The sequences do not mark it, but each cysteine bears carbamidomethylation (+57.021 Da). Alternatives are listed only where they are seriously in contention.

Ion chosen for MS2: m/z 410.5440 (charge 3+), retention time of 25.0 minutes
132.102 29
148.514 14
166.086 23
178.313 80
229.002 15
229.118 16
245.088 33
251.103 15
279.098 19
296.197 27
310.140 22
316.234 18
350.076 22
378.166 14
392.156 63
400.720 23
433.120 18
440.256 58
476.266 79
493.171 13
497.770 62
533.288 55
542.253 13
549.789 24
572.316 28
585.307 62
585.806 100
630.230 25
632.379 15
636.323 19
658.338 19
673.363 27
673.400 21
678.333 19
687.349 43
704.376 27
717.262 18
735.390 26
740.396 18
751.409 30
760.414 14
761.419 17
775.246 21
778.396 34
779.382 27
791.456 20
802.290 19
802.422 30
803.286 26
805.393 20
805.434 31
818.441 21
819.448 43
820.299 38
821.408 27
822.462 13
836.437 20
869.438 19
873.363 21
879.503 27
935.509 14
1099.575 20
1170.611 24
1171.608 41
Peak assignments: 251.103 [a2] | 279.098 [b2] | 378.166 [b3] | 440.256 [c7(2+)] | 476.266 [y8(2+)] | 497.770 [c8(2+)] | 533.288 [c9(2+)] | 549.789 [z9(2+)] | 636.323 [z5] | 735.390 [z6] | 751.409 [y6] | 836.437 [z7] | 879.503 [c7] | 935.509 [z8] | 1099.575 [z9+1]
Candidate: DYVTVRKDAY
ID confidence: high
Elemental formula: C55H84N14O18
Precursor mass error: +1.1 ppm
Explained intensity: 26%
Bonds covered: 8 of 9
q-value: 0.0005
Species: Homo sapiens
Neutral mass: 1228.610 Da

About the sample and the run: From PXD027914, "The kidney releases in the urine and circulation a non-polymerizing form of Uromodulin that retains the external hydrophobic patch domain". Source organism: Homo sapiens. Sample conditions: method: Orbitrap Fusion Lumos, chymotrypsin digest, EThcD. The protease used was chymotrypsin. Ion dissociation was performed by EThcD.